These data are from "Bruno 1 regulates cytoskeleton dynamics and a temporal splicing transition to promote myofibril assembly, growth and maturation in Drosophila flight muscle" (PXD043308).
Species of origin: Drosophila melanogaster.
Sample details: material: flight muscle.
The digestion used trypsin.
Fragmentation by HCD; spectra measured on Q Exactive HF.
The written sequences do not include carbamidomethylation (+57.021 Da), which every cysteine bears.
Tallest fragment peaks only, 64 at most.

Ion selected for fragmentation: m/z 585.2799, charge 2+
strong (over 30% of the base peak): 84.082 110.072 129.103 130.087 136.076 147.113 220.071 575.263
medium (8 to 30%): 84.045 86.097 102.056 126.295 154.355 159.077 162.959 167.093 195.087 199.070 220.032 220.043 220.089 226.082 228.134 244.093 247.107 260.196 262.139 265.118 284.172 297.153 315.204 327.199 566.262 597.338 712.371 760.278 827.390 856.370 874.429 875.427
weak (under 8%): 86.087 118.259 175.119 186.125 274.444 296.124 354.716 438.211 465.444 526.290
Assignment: ENVDDAELHK
Estimated confidence: highly likely, 90%
Modified residues: none
Mass error: +7.9 ppm
Share of listed intensity explained: 49%
Bonds covered: 6 of 9
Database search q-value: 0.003
Stretches of unproven order: E1-N2, A6-L8
Ions assigned: 147.113 y1 +K, 284.172 y2 +H, 597.338 y5 +AEL, 712.371 y6 +D, 827.390 y7 +D, 244.093 b2 +EN, 129.103 y1-H2O, 130.087 y1-NH3, 226.082 b2-H2O, 102.056 a1, 84.045 immonium E-H2O, 84.082 immonium K-NH3, 86.097 immonium L/I, 110.072 immonium H